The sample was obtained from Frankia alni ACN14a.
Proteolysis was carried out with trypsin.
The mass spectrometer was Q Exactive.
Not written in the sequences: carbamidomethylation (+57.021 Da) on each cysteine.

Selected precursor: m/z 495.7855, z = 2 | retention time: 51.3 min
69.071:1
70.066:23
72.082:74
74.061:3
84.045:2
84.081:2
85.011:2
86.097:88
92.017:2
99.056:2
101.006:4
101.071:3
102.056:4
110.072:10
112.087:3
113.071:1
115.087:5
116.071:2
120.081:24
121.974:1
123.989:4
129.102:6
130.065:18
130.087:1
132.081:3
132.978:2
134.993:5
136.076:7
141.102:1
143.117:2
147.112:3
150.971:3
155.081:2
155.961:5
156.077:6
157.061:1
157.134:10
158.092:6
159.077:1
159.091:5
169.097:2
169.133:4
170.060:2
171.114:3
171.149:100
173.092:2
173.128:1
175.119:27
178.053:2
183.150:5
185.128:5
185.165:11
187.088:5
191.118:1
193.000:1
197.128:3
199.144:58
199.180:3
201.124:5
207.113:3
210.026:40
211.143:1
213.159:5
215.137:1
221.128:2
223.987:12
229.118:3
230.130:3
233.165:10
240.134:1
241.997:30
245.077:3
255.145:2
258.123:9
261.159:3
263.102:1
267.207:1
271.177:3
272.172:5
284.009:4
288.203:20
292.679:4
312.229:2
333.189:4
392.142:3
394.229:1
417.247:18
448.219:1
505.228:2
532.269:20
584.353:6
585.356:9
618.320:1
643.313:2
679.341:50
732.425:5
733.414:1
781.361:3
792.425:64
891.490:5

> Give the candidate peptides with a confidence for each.
VVIFDELR (secure)

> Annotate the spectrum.
171.149,a2
86.097,imm. L/I
72.082,imm. V
792.425,y6
199.144,b2
679.341,y5
175.119,y1
120.081,imm. F
532.269,y4
288.203,y2
417.247,y3
185.165,int(VI-CO)
233.165,int(IF-CO)
258.123,y4-NH3^2+
158.092,y1-NH3
891.490,y7
213.159,int(VI)
102.056,imm. E
271.177,y2-NH3
261.159,int(IF)
245.077,int(DE)
112.087,imm. R-NH3
392.142,int(FDE)
505.228,int(IFDE)
84.045,imm. E-H2O
312.229,b3
263.102,int(FD)

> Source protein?
Thioredoxin domain-containing protein (FRAAL5494, Q0REI3), residues 208 to 215.

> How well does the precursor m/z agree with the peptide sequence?
The deviation from the calculated m/z of 495.7846 is +1.9 ppm.